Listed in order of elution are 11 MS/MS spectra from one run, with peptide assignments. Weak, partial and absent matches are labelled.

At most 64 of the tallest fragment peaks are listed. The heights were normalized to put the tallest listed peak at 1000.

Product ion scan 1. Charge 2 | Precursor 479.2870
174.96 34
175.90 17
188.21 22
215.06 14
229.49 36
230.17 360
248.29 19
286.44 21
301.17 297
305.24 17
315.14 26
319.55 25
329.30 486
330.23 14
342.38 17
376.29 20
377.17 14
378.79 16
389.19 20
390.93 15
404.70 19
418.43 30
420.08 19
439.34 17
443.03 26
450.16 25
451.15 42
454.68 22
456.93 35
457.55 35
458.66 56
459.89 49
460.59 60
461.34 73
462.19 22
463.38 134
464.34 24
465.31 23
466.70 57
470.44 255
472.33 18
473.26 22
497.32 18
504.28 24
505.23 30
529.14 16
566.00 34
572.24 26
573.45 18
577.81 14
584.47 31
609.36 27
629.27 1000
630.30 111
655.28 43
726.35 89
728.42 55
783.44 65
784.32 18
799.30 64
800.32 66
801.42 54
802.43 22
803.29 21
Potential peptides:
  [+229.1629]-VPASAAGR - tentative
What each peak is:
174.96 34 y1
175.90 17 ?
188.21 22 ?
215.06 14 ?
229.49 36 ?
230.17 360 ?
248.29 19 ?
286.44 21 ?
301.17 297 a1
305.24 17 ?
315.14 26 ?
319.55 25 ?
329.30 486 b1
330.23 14 ?
342.38 17 ?
376.29 20 ?
377.17 14 ?
378.79 16 ?
389.19 20 ?
390.93 15 ?
404.70 19 ?
418.43 30 ?
420.08 19 ?
439.34 17 ?
443.03 26 ?
450.16 25 ?
451.15 42 ?
454.68 22 ?
456.93 35 ?
457.55 35 ?
458.66 56 ?
459.89 49 ?
460.59 60 ?
461.34 73 ?
462.19 22 ?
463.38 134 ?
464.34 24 ?
465.31 23 ?
466.70 57 ?
470.44 255 parent-18(2+)
472.33 18 ?
473.26 22 ?
497.32 18 ?
504.28 24 ?
505.23 30 ?
529.14 16 ?
566.00 34 ?
572.24 26 ?
573.45 18 ?
577.81 14 ?
584.47 31 b4
609.36 27 ?
629.27 1000 y7
630.30 111 y7 iso1
655.28 43 b5
726.35 89 b6
728.42 55 ?
783.44 65 b7
784.32 18 b7 iso1
799.30 64 ?
800.32 66 ?
801.42 54 ?
802.43 22 ?
803.29 21 ?

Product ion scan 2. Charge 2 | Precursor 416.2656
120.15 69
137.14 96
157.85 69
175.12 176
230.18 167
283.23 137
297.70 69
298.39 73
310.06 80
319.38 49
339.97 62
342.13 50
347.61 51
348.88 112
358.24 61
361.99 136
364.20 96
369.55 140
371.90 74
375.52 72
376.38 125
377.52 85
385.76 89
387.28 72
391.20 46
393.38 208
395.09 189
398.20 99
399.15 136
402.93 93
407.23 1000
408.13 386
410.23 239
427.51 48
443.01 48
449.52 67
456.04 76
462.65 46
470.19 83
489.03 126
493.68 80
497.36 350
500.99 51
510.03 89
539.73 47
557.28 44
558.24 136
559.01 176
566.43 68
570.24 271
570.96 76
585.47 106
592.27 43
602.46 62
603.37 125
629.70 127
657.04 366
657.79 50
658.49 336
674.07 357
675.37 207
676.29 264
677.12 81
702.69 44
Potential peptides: not identified

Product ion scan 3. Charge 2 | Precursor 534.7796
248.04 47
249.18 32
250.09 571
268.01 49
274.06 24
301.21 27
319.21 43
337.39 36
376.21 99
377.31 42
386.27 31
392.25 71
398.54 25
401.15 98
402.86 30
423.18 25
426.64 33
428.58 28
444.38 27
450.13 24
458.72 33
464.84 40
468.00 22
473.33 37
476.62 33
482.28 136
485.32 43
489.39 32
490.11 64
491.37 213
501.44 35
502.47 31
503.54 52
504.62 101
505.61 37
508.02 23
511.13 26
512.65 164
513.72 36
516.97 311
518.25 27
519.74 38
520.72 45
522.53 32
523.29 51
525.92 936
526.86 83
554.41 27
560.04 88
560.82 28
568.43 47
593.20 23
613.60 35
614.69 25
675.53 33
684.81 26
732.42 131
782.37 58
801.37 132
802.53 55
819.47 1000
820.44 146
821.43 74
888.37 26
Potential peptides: no peptide assigned

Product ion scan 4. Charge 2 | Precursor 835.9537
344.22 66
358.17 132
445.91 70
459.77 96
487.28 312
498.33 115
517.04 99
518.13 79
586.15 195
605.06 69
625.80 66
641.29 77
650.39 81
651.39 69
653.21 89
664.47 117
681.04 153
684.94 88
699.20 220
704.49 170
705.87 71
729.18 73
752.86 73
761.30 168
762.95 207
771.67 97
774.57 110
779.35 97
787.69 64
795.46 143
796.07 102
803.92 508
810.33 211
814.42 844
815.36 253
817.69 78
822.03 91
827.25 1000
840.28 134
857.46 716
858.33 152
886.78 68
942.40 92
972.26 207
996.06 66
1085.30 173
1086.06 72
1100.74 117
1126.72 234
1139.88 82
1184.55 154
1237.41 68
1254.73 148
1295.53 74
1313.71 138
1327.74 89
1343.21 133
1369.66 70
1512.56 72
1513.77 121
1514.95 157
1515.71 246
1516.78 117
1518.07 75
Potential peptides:
  [+229.1629]-QEVLDQALQQNR - firm
Modified residues: a TMT 6/10/11-plex tag on the N-terminus
Explained intensity: 50%
What each peak is:
344.22 66 ?
358.17 132 b1
445.91 70 ?
459.77 96 ?
487.28 312 b2
498.33 115 ?
517.04 99 ?
518.13 79 ?
586.15 195 b3
605.06 69 ?
625.80 66 ?
641.29 77 y5-17
650.39 81 ?
651.39 69 ?
653.21 89 ?
664.47 117 ?
681.04 153 ?
684.94 88 ?
699.20 220 b4
704.49 170 ?
705.87 71 ?
729.18 73 y6
752.86 73 ?
761.30 168 ?
762.95 207 ?
771.67 97 ?
774.57 110 ?
779.35 97 ?
787.69 64 ?
795.46 143 ?
796.07 102 ?
803.92 508 ?
810.33 211 ?
814.42 844 b5
815.36 253 b5 iso1
817.69 78 ?
822.03 91 ?
827.25 1000 parent-18(2+)
840.28 134 ?
857.46 716 y7
858.33 152 y7 iso1
886.78 68 ?
942.40 92 b6
972.26 207 y8
996.06 66 ?
1085.30 173 y9
1086.06 72 ?
1100.74 117 ?
1126.72 234 b8
1139.88 82 ?
1184.55 154 y10
1237.41 68 ?
1254.73 148 b9
1295.53 74 y11-18
1313.71 138 y11
1327.74 89 ?
1343.21 133 ?
1369.66 70 ?
1512.56 72 ?
1513.77 121 ?
1514.95 157 ?
1515.71 246 ?
1516.78 117 ?
1518.07 75 ?

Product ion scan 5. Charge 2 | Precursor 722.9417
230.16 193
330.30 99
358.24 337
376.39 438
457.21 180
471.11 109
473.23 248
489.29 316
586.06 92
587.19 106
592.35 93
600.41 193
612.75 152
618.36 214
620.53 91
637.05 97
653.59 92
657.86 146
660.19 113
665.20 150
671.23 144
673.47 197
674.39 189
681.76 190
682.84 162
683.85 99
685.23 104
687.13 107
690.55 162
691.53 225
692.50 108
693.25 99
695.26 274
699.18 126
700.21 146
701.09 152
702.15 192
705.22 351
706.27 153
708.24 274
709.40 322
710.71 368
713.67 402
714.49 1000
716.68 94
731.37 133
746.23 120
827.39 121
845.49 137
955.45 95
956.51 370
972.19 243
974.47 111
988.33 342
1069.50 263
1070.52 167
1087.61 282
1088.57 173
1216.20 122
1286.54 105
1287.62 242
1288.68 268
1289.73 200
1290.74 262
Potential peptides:
  [+229.1629]-QVQELELK[+229.1629] - fair
  [+229.1629]-QLENLIEK[+229.1629] - speculative
  [+229.1629]-AGIEVQEIK[+229.1629] - speculative
The fragments do not clearly separate these candidates.
What each peak is (first sequence):
230.16 193 ?
330.30 99 ?
358.24 337 b1
376.39 438 y1
457.21 180 b2
471.11 109 ?
473.23 248 ?
489.29 316 y2
586.06 92 ?
587.19 106 ?
592.35 93 ?
600.41 193 ?
612.75 152 ?
618.36 214 y3
620.53 91 ?
637.05 97 ?
653.59 92 ?
657.86 146 ?
660.19 113 ?
665.20 150 ?
671.23 144 ?
673.47 197 ?
674.39 189 ?
681.76 190 ?
682.84 162 ?
683.85 99 ?
685.23 104 ?
687.13 107 ?
690.55 162 ?
691.53 225 ?
692.50 108 ?
693.25 99 ?
695.26 274 ?
699.18 126 ?
700.21 146 ?
701.09 152 ?
702.15 192 ?
705.22 351 ?
706.27 153 ?
708.24 274 ?
709.40 322 ?
710.71 368 ?
713.67 402 parent-18(2+)
714.49 1000 ?
716.68 94 ?
731.37 133 y4
746.23 120 ?
827.39 121 b5
845.49 137 ?
955.45 95 ?
956.51 370 b6
972.19 243 ?
974.47 111 ?
988.33 342 ?
1069.50 263 b7
1070.52 167 b7 iso1
1087.61 282 y7
1088.57 173 y7 iso1
1216.20 122 ?
1286.54 105 ?
1287.62 242 ?
1288.68 268 ?
1289.73 200 ?
1290.74 262 ?

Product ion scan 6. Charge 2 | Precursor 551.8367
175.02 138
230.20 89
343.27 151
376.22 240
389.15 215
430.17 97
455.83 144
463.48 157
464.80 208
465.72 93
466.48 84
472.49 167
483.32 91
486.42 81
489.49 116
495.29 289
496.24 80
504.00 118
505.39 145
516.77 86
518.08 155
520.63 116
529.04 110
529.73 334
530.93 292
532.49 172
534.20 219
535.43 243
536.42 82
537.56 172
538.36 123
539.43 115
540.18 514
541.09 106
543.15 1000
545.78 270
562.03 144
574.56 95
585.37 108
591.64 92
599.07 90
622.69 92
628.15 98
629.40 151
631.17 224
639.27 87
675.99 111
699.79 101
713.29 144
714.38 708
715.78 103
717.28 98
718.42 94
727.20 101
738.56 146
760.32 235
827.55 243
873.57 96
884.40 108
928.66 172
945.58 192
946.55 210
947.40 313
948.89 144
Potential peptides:
  [+229.1629]-LELELTR - fair
What each peak is:
175.02 138 y1
230.20 89 ?
343.27 151 b1
376.22 240 ?
389.15 215 y3
430.17 97 ?
455.83 144 ?
463.48 157 ?
464.80 208 ?
465.72 93 ?
466.48 84 ?
472.49 167 ?
483.32 91 ?
486.42 81 ?
489.49 116 ?
495.29 289 ?
496.24 80 ?
504.00 118 ?
505.39 145 ?
516.77 86 ?
518.08 155 y4
520.63 116 ?
529.04 110 ?
529.73 334 ?
530.93 292 ?
532.49 172 ?
534.20 219 ?
535.43 243 ?
536.42 82 ?
537.56 172 ?
538.36 123 ?
539.43 115 ?
540.18 514 ?
541.09 106 ?
543.15 1000 parent-18(2+)
545.78 270 ?
562.03 144 ?
574.56 95 ?
585.37 108 b3
591.64 92 ?
599.07 90 ?
622.69 92 ?
628.15 98 ?
629.40 151 ?
631.17 224 y5
639.27 87 ?
675.99 111 ?
699.79 101 ?
713.29 144 ?
714.38 708 b4
715.78 103 ?
717.28 98 ?
718.42 94 ?
727.20 101 ?
738.56 146 ?
760.32 235 y6
827.55 243 b5
873.57 96 ?
884.40 108 ?
928.66 172 b6
945.58 192 ?
946.55 210 ?
947.40 313 ?
948.89 144 ?

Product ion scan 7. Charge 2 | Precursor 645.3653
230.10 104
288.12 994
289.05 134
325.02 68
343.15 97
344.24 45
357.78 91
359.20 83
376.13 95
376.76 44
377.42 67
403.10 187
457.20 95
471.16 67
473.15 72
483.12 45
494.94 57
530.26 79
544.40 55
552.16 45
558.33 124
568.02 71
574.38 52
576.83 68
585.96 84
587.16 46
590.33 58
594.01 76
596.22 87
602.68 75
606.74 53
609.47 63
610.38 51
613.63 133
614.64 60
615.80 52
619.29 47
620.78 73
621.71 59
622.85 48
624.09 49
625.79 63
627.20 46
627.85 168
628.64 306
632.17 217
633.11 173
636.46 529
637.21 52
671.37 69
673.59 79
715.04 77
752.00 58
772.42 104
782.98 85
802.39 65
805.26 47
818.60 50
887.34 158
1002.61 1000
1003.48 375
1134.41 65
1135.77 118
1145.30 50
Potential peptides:
  [+229.1629]-LQSLTDDLR - fair
What each peak is:
230.10 104 ?
288.12 994 y2
289.05 134 ?
325.02 68 ?
343.15 97 b1
344.24 45 ?
357.78 91 y6-18(2+)
359.20 83 ?
376.13 95 ?
376.76 44 ?
377.42 67 ?
403.10 187 y3
457.20 95 ?
471.16 67 b2
473.15 72 ?
483.12 45 ?
494.94 57 ?
530.26 79 a3
544.40 55 ?
552.16 45 ?
558.33 124 b3
568.02 71 ?
574.38 52 ?
576.83 68 ?
585.96 84 ?
587.16 46 ?
590.33 58 ?
594.01 76 ?
596.22 87 ?
602.68 75 ?
606.74 53 ?
609.47 63 ?
610.38 51 ?
613.63 133 ?
614.64 60 ?
615.80 52 ?
619.29 47 y5
620.78 73 ?
621.71 59 ?
622.85 48 ?
624.09 49 ?
625.79 63 ?
627.20 46 ?
627.85 168 ?
628.64 306 ?
632.17 217 ?
633.11 173 ?
636.46 529 parent-18(2+)
637.21 52 ?
671.37 69 b4
673.59 79 ?
715.04 77 ?
752.00 58 ?
772.42 104 b5
782.98 85 ?
802.39 65 y7-17
805.26 47 ?
818.60 50 ?
887.34 158 b6
1002.61 1000 b7
1003.48 375 b7 iso1
1134.41 65 ?
1135.77 118 ?
1145.30 50 ?

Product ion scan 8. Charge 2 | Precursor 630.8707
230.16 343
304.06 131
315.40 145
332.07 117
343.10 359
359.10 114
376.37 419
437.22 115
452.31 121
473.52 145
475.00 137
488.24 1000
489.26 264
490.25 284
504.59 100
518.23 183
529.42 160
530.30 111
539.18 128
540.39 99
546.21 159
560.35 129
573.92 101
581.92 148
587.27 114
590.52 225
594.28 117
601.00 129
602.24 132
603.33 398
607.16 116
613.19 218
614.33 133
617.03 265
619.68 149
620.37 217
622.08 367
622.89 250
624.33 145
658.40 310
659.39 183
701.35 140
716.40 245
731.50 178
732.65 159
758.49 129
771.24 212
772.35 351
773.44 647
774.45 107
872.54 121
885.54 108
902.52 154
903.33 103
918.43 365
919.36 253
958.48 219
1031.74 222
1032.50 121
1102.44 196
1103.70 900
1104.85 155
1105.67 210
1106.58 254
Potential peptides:
  [+229.1629]-LSVEDVLTR - tentative
What each peak is:
230.16 343 ?
304.06 131 ?
315.40 145 ?
332.07 117 ?
343.10 359 b1
359.10 114 ?
376.37 419 ?
437.22 115 ?
452.31 121 ?
473.52 145 ?
475.00 137 ?
488.24 1000 y4
489.26 264 y4 iso1
490.25 284 ?
504.59 100 ?
518.23 183 ?
529.42 160 b3
530.30 111 ?
539.18 128 ?
540.39 99 ?
546.21 159 ?
560.35 129 ?
573.92 101 ?
581.92 148 ?
587.27 114 ?
590.52 225 ?
594.28 117 ?
601.00 129 ?
602.24 132 ?
603.33 398 y5
607.16 116 ?
613.19 218 ?
614.33 133 ?
617.03 265 ?
619.68 149 ?
620.37 217 ?
622.08 367 parent-18(2+)
622.89 250 ?
624.33 145 ?
658.40 310 b4
659.39 183 ?
701.35 140 ?
716.40 245 ?
731.50 178 ?
732.65 159 ?
758.49 129 ?
771.24 212 ?
772.35 351 ?
773.44 647 b5
774.45 107 b5 iso1
872.54 121 b6
885.54 108 ?
902.52 154 ?
903.33 103 ?
918.43 365 y8
919.36 253 y8 iso1
958.48 219 ?
1031.74 222 ?
1032.50 121 ?
1102.44 196 ?
1103.70 900 ?
1104.85 155 ?
1105.67 210 ?
1106.58 254 ?

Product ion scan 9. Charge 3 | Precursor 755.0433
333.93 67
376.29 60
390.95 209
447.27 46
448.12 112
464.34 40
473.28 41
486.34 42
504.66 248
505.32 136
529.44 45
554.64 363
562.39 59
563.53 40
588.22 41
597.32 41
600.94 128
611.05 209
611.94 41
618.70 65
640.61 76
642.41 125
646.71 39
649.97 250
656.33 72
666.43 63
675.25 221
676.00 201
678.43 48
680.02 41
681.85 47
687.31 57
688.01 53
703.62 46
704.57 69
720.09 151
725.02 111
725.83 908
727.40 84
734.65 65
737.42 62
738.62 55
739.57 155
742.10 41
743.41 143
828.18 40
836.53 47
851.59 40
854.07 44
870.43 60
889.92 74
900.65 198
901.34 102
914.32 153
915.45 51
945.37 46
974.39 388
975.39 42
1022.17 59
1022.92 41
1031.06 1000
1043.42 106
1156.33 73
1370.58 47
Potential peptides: no peptide assigned

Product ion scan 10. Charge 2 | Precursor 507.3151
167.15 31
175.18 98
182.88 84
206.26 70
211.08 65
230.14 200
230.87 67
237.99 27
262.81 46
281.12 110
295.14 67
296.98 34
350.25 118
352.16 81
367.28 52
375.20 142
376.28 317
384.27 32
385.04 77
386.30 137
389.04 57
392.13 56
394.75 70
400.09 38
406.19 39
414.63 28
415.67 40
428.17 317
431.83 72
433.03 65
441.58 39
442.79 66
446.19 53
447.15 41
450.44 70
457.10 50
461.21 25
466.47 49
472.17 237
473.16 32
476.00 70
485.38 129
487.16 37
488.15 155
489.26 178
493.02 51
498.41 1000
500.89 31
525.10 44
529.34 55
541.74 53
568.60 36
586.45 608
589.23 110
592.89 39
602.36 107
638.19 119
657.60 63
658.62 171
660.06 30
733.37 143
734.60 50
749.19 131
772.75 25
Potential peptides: no confident match

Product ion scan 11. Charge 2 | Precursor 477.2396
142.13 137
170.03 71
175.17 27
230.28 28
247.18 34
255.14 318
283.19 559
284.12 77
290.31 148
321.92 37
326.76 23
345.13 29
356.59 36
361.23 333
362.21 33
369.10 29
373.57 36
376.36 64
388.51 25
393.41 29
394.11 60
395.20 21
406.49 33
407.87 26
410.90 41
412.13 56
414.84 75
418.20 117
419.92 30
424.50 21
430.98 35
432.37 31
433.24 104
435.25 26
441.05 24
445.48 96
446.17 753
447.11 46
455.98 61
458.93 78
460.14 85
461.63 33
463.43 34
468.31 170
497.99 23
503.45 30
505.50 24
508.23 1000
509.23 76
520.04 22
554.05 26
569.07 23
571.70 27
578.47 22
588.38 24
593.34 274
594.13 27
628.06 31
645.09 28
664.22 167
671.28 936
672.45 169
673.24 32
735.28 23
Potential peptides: unidentified

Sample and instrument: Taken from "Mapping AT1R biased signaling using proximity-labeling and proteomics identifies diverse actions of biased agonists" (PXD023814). The sample under study is from Homo sapiens. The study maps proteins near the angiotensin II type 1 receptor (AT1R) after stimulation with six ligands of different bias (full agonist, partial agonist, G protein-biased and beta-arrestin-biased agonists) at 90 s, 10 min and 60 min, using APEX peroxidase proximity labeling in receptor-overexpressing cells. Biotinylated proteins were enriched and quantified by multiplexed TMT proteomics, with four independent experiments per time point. Protease: trypsin. Fragmented by CID. MS2 resolution: low (0.5 m/z tolerance).